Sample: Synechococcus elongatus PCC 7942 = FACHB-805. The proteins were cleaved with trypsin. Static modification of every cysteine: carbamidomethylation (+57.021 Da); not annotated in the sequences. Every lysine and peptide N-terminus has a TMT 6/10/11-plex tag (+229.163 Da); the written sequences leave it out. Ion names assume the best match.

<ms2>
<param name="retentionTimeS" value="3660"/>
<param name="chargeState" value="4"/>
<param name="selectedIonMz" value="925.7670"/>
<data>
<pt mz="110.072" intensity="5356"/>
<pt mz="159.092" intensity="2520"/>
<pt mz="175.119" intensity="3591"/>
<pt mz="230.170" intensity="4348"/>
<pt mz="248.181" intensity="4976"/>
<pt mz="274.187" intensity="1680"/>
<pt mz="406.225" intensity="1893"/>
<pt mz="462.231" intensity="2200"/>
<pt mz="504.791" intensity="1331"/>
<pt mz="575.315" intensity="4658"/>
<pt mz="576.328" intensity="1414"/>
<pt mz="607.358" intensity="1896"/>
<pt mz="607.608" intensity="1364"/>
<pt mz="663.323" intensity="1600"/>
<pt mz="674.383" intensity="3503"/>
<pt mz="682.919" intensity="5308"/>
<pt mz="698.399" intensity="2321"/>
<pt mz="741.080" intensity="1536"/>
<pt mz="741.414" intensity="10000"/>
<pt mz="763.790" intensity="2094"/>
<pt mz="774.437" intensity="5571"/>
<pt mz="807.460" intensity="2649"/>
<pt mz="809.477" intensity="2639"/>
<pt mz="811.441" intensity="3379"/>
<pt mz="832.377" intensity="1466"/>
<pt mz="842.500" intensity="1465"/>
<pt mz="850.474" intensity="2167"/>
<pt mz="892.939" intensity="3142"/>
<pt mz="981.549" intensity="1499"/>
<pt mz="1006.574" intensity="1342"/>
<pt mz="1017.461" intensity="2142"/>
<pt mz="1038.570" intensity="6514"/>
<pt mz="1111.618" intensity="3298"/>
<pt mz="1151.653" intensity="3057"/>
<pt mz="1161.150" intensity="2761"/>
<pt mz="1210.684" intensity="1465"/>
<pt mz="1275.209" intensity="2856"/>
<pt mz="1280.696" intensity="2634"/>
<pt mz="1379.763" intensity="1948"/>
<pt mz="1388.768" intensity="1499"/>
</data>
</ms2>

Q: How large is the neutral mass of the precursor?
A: A neutral mass of 3699.039 Da follows from (m/z − 1.00728) × 4.

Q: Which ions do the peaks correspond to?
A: 175.119 = y1 +R; 462.231 = y4 +GTE; 575.315 = y5 +I; 674.383 = y6 +V; 811.441 = y7 +H; 406.225 = y7++; 981.549 = y9 +GL; 1038.570 = y10 +G; 1151.653 = y11 +L; 576.328 = y11++; 1280.696 = y12 +E; 1379.763 = y13 +V; 504.791 = b4++; 698.399 = b12+++; 1111.618 = b13++ +E; 741.414 = b13+++; 1161.150 = b14++ +V; 774.437 = b14+++; 1210.684 = b15++ +V; 807.460 = b15+++; 1275.209 = b16++ +E; 850.474 = b16+++; 1388.768 = b19++ +LGG; 110.072 = H immonium; 230.170 = tag ion

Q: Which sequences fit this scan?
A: KEYEAVTKQEQAEVVELGGLHVIGTER (0.99)